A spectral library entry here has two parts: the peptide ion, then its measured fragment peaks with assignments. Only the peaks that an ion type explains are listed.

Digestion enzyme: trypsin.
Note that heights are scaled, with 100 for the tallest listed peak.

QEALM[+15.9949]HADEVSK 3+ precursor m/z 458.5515
1. 648.321:100 = y6
2. 932.413:64 = y8
3. 110.072:64 = H immonium
4. 234.146:63 = y2
5. 129.102:63 = y1-H2O
6. 452.547:63 = p-H2O 3+
7. 147.113:59 = y1
8. 785.382:46 = y7
9. 241.082:40 = b2-NH3
10. 577.285:37 = y5
11. 1116.535:26 = y10
12. 130.086:25 = y1-NH3
13. 354.661:15 = b6-H2O 2+
14. 424.217:12 = b4-H2O
15. 333.217:12 = y3
Confidence: high, 99%

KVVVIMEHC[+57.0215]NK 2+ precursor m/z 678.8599
1. 129.103:100 = y1-H2O
2. 1356.714:97 = p
3. 1129.551:54 = y9
4. 1030.479:48 = y8
5. 931.411:44 = y7
6. 818.332:42 = y6
7. 426.307:19 = b4
8. 558.247:16 = y4
9. 687.283:15 = y5
10. 327.239:13 = b3
11. 1228.608:11 = y10
12. 421.188:11 = y3
13. 309.228:10 = b3-H2O
14. 228.171:10 = b2
15. 398.314:9 = a4
16. 171.149:8 = int. VV-CO
17. 670.350:8 = p-NH3 2+
18. 199.145:7 = int. VV
19. 539.393:7 = b5
20. 565.282:7 = y9 2+
21. 261.156:6 = y2
22. 299.245:5 = a3
23. 511.397:3 = a5
24. 101.108:3 = a1
25. 1112.523:3 = y9-NH3
26. 799.475:3 = b7
27. 211.144:3 = b2-NH3
28. 801.304:3 = y6-NH3
29. 200.176:3 = a2
30. 210.160:2 = b2-H2O
31. 312.229:2 = int. VVI
32. 466.209:2 = y7 2+
33. 275.080:2 = int. C[+57.0215]N
34. 427.142:2 = int. EHC[+57.0215]
Confidence: high, 99%